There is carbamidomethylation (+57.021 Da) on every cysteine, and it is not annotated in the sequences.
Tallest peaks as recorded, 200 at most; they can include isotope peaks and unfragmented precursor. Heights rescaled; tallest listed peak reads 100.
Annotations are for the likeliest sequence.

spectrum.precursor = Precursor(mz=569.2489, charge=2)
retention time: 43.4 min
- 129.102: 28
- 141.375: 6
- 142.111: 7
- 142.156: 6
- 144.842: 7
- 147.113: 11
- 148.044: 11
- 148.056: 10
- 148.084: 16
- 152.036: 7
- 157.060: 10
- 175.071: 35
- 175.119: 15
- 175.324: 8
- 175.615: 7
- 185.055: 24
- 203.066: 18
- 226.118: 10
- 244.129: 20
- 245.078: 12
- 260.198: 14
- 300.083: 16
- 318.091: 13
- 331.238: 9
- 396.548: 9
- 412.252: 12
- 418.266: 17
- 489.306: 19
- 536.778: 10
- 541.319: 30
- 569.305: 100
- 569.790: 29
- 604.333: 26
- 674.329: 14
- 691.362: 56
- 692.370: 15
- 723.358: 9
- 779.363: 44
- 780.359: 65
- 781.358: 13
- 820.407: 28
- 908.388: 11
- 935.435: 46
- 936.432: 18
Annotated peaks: 147.113 (y1 +K) | 260.198 (y2 +L) | 331.238 (y3 +A) | 418.266 (y4 +S) | 489.306 (y5 +A) | 604.333 (y6 +D) | 691.362 (y7 +S) | 820.407 (y8 +E) | 935.435 (y9 +D) | 203.066 (b2 +DS) | 318.091 (b3 +D) | 129.102 (y1-H2O) | 674.329 (y7-NH3) | 185.055 (b2-H2O) | 300.083 (b3-H2O) | 175.071 (a2) | 245.078 (int DE) | 692.370 (y7 M+1) | 936.432 (y9 M+1)
Candidates:
1) DSDESDASALK, probability 99%
Modifications: none
Theoretical neutral mass: 1136.4833 Da
Intensity explained: 47%
Bond coverage: 9 of 10
Source protein: Dedicator of cytokinesis protein 11 (DOCK11, Q5JSL3)
Protein's organism: Homo sapiens
Precursor neutral mass: 1136.483 Da
Order taken from the database: D1-S2

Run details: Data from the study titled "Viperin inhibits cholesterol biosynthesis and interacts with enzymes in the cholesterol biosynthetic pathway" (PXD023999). The sample derives from Homo sapiens. The study asks how the antiviral protein viperin affects cholesterol biosynthesis and which proteins it binds. FLAG-tagged viperin or empty vector was expressed in HEK293T cells, and anti-FLAG immunoprecipitates were analysed by label-free proteomics in triplicate to define the viperin interactome. Conditions of this sample: strain: HEK293T; material: cells; genotype: 3x-FLAG empty vector; treatment: anti-FLAG pull-down; extract: anti-FLAG immunoprecipitation. Peptides were produced with trypsin as the protease. Setup: Orbitrap Fusion, HCD.